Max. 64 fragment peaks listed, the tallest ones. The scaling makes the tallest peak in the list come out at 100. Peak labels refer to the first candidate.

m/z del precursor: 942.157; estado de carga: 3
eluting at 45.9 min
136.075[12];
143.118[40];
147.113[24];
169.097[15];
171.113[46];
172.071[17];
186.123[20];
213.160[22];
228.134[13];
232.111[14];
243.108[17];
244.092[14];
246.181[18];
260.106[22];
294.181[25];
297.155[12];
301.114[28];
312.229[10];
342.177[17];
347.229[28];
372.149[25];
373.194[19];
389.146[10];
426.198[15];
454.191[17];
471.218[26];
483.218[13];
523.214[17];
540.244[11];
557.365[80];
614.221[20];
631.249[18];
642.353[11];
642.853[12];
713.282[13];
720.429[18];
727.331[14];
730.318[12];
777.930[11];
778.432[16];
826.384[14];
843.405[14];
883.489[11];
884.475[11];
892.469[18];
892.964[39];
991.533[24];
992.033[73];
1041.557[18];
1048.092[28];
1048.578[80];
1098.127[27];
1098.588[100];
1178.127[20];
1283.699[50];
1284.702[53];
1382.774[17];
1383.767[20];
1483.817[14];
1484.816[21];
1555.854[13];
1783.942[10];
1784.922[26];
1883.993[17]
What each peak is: {"y1": 147.113, "y2": 246.181, "y3": 347.229, "y5": 557.365, "y6": 720.429, "y7": 883.489, "y10": 1098.588, "y11": 1283.699, "y11++": 642.353, "y12": 1382.774, "y13": 1483.817, "y14++": 777.930, "y18++": 991.533, "b2": 171.113, "b3": 228.134, "b4": 342.177, "b5": 471.218, "b6": 631.249, "b7": 730.318, "b8": 843.405, "b5-NH3": 454.191, "b6-NH3": 614.221, "b8-NH3": 826.384, "a2": 143.118, "int GN": 172.071, "int VI": 213.160, "int C(+57.02)V-CO": 232.111, "int AGN": 243.108, "int NE": 244.092, "int C(+57.02)V": 260.106, "int GNE": 301.114, "int VIV": 312.229, "int AGNE": 372.149, "int EC(+57.02)V": 389.146, "immonium Y": 136.075, "y11++ isotope": 642.853, "y14++ isotope": 778.432, "y11 isotope": 1284.702, "y12 isotope": 1383.767, "y13 isotope": 1484.816}
Assignment: VAGNEC(+57.02)VIVVNDATVK(+57.02)GGTYYPLTVK
Confidence in the match: 75%
Runners-up: something else - 25%
Neutral mass: 2823.449 Da

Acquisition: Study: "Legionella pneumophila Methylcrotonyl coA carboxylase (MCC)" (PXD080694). Species in the dataset: Legionella pneumophila subsp. pneumophila and Legionella pneumophila subsp. pneumophila str. Philadelphia 1. Endogenous methylcrotonyl-CoA carboxylase from Legionella pneumophila was purified by affinity chromatography and resolved by SDS-PAGE. Excised gel bands were analysed by mass spectrometry to confirm the protein components identified in the cryo-EM structure. Recorded for this sample: strain: Philadelphia 1 (ATCC 33152); extract: StrepXT affinity purification, SDS-PAGE gel band. Proteolysis: trypsin. Spectra were acquired on Orbitrap Exploris 240.